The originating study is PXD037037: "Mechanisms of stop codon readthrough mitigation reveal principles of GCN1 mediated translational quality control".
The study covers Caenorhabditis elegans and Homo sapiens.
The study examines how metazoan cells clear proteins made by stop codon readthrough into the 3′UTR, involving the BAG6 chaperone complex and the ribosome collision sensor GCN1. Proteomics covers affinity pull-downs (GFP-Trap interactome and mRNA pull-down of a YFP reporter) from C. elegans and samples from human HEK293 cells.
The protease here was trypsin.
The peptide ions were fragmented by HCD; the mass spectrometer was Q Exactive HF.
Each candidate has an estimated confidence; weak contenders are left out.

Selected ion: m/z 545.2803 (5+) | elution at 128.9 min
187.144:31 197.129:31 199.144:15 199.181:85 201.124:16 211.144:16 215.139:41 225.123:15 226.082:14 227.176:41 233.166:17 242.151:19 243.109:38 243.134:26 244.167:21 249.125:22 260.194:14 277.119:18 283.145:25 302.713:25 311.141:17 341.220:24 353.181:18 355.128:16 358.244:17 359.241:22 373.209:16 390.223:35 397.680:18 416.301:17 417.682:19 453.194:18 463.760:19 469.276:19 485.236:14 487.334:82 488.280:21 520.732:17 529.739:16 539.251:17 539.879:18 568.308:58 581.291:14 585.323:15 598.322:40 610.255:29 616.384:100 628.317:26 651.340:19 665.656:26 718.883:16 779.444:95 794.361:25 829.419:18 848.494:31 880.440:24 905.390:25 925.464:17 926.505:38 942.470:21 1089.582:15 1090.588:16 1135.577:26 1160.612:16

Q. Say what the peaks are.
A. y3 (416.301) | y4 (487.334) | y4++ (244.167) | y5 (616.384) | y6 (779.444) | y6++ (390.223) | y7 (926.505) | y7++ (463.760) | y8 (1089.582) | y9 (1160.612) | y15+++ (628.317) | b2 (227.176) | b3 (341.220) | b4 (469.276) | b5 (598.322) | b5-NH3 (581.291) | a2 (199.181) | int(EL-CO) (215.139) | int(EL-H2O) (225.123) | int(NQ) (243.109) | int(EL) (243.134) | int(EF-CO) (249.125) | int(EF) (277.119) | int(YF-CO) (283.145) | int(YF) (311.141) | int(LNQE) (485.236) | y8 M+1 (1090.588)

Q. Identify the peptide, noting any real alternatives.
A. {"LLNQELEFETHHAAYFYEAIRK": 0.99}

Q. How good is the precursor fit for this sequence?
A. The calculated m/z comes out at 545.2783, for an error of +3.7 ppm.

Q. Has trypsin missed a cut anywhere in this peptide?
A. missed=1; after R21.